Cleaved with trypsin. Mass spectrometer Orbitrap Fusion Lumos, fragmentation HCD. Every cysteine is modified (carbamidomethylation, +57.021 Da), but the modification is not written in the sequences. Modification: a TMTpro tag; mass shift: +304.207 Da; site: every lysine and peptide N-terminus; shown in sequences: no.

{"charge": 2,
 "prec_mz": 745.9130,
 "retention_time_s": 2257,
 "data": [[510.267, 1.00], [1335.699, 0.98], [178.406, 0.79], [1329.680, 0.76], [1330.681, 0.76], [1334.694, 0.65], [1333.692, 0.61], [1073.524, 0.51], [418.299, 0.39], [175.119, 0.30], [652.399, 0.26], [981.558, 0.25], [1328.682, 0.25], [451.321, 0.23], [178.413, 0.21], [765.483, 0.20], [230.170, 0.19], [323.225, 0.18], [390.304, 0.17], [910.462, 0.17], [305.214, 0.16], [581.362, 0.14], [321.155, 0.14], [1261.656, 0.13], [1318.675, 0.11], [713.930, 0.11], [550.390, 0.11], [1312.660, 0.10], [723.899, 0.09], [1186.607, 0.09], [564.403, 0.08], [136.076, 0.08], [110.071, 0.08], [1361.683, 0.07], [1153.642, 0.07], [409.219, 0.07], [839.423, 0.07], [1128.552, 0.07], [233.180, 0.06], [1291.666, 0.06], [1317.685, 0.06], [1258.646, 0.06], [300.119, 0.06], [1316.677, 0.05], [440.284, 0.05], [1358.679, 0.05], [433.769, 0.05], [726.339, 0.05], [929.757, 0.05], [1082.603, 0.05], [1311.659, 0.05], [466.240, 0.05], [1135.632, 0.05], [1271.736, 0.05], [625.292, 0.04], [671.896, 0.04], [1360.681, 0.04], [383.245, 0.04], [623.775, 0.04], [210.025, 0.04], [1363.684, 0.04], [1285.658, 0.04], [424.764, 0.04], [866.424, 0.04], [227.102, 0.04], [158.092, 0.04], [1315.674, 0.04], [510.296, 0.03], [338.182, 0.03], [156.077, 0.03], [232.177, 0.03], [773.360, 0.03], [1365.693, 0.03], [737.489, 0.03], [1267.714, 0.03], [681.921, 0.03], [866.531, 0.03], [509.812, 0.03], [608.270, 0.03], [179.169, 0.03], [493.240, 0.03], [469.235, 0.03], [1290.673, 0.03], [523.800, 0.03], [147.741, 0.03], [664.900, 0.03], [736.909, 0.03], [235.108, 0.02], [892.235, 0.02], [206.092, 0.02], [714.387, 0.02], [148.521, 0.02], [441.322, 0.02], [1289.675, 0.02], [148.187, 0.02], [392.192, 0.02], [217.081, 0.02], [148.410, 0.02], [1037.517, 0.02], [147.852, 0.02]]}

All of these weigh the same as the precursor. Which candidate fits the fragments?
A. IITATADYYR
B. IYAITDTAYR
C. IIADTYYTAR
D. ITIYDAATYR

B = IYAITDTAYR. The matched b and y ions number 5 for A, 17 for B, 5 for C and 7 for D.

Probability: 0.99
Fragment matches: 136.076 immonium Y | 158.092 y(1)-NH3 | 175.119 y(1) | 305.214 tag ion | 321.155 y(2)-NH3 | 338.182 y(2) | 390.304 a(1) | 392.192 y(3)-NH3 | 409.219 y(3) | 418.299 b(1) | 493.240 y(4)-NH3 | 510.267 y(4) | 581.362 b(2) | 608.270 y(5)-NH3 | 625.292 y(5) | 652.399 b(3) | 726.339 y(6) | 736.909 prec-H2O^2 | 737.489 a(4) | 765.483 b(4) | 839.423 y(7) | 866.531 b(5) | 910.462 y(8) | 981.558 b(6) | 1073.524 y(9) | 1082.603 b(7) | 1135.632 b(8)-H2O | 1153.642 b(8)